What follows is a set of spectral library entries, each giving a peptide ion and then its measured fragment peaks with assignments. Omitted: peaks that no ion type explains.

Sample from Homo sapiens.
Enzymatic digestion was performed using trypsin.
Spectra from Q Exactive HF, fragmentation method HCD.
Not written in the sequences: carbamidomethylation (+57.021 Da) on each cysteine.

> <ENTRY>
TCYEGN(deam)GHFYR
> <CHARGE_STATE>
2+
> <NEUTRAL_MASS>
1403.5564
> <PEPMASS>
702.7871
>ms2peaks
- 129.112, 5 immonium R
- 133.043, 7 immonium C(cam)
- 136.076, 49 immonium Y
- 157.109, 5 y1-H2O
- 175.119, 44 y1
- 234.090, 26 a2
- 262.085, 92 b2
- 293.113, 9 int. YE
- 296.106, 19 int. CY-CO
- 324.102, 5 int. CY
- 338.184, 15 y2
- 350.136, 8 int. YEG
- 425.146, 20 b3
- 453.143, 5 int. CYE
- 481.710, 4 y8-H2O^2+
- 485.254, 16 y3
- 622.309, 9 y4
- 643.259, 5 y10-H2O^2+
- 652.264, 9 y10^2+
- 679.331, 67 y5
- 794.357, 22 y6
- 851.378, 95 y7
- 962.416, 11 y8-H2O
- 980.422, 78 y8
- 1125.484, 5 y9-H2O
- 1143.485, 100 y9
//
Assignment confidence: 0.99

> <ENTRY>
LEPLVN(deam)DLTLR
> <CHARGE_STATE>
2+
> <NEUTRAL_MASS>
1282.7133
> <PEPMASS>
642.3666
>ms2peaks
- 175.119, 91 y1
- 215.139, 58 a2
- 243.133, 45 b2
- 389.251, 40 y3
- 502.334, 23 y4
- 521.307, 72 y9^2+
- 617.366, 32 y5
- 732.391, 89 y6
- 831.460, 100 y7
- 878.438, 38 b8-NH3
- 944.534, 24 y8
- 1041.596, 41 y9
//
Assignment confidence: 0.99